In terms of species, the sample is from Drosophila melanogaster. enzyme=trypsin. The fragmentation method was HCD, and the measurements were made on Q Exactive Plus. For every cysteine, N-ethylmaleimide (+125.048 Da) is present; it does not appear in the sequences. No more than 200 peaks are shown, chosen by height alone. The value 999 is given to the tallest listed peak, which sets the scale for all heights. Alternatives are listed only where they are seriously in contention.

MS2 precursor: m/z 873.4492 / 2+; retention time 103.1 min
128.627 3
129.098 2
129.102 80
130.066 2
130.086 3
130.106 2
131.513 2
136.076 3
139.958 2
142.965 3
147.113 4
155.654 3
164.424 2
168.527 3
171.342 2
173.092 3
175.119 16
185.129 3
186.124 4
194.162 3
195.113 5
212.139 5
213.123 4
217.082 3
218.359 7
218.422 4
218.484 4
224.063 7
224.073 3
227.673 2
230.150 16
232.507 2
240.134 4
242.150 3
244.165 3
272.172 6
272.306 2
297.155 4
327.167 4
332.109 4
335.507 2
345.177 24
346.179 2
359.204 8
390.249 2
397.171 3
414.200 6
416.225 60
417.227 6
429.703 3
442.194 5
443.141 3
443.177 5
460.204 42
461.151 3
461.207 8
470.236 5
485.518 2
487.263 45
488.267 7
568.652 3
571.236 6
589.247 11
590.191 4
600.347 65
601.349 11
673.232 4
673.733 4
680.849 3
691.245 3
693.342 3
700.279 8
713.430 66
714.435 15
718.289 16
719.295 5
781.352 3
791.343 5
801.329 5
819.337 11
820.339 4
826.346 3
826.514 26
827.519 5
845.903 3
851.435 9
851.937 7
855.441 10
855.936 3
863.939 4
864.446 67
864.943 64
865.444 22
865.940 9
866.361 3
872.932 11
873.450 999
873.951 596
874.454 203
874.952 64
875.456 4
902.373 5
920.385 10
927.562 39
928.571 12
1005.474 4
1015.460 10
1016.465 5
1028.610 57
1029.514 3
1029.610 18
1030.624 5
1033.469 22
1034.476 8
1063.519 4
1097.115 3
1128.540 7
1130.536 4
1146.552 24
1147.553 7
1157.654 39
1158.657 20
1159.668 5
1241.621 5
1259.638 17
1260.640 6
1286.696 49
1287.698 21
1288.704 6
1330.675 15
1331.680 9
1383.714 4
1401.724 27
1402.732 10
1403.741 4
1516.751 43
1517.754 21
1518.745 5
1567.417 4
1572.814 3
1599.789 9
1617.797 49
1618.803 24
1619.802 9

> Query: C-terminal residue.
Arginine, symbol R.

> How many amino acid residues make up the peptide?
16 amino acid residues.

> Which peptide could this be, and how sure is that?
KTDDEETTIILAGPSR - very strong

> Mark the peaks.
y1 = 175.119; y3 = 359.204; y4 = 416.225; y5 = 487.263; y6 = 600.347; y7 = 713.430; y8 = 826.514; y9 = 927.562; y10 = 1028.610; y11 = 1157.654; y12 = 1286.696; y13 = 1401.724; y14 = 1516.751; y15 = 1617.797; b2 = 230.150; b3 = 345.177; b4 = 460.204; b5 = 589.247; b6 = 718.289; b7 = 819.337; b8 = 920.385; b9 = 1033.469; b10 = 1146.552; b11 = 1259.638; b12 = 1330.675; y5-NH3 = 470.236; y13-H2O = 1383.714; y15-H2O = 1599.789; b2-H2O = 212.139; b2-NH3 = 213.123; b3-H2O = 327.167; b4-H2O = 442.194; b4-NH3 = 443.177; b5-H2O = 571.236; b6-H2O = 700.279; b7-H2O = 801.329; b8-H2O = 902.373; b9-H2O = 1015.460; b10-H2O = 1128.540; b11-H2O = 1241.621; a7 = 791.343; a9 = 1005.474; p-H2O++ = 864.446; p++ = 873.450; LA internal = 185.129; TD internal = 217.082; LAG internal = 242.150; TDD internal = 332.109; TDDE internal = 461.151; b3 iso1 = 346.179; y4 iso1 = 417.227; b4 iso1 = 461.207; y5 iso1 = 488.267; y6 iso1 = 601.349; y7 iso1 = 714.435; b6 iso1 = 719.295; b7 iso1 = 820.339; y8 iso1 = 827.519; p-H2O++ iso1 = 864.943; p-H2O++ iso2 = 865.444; p-H2O++ iso3 = 865.940; p++ iso1 = 873.951; p++ iso2 = 874.454; p++ iso3 = 874.952; y9 iso1 = 928.571; b9-H2O iso1 = 1016.465; y10 iso1 = 1029.610; b9 iso1 = 1034.476; b10 iso1 = 1147.553; y11 iso1 = 1158.657; y11 iso2 = 1159.668; b11 iso1 = 1260.640; y12 iso1 = 1287.698; y12 iso2 = 1288.704; b12 iso1 = 1331.680; y13 iso1 = 1402.732; y13 iso2 = 1403.741; y14 iso1 = 1517.754; y14 iso2 = 1518.745; y15 iso1 = 1618.803; y15 iso2 = 1619.802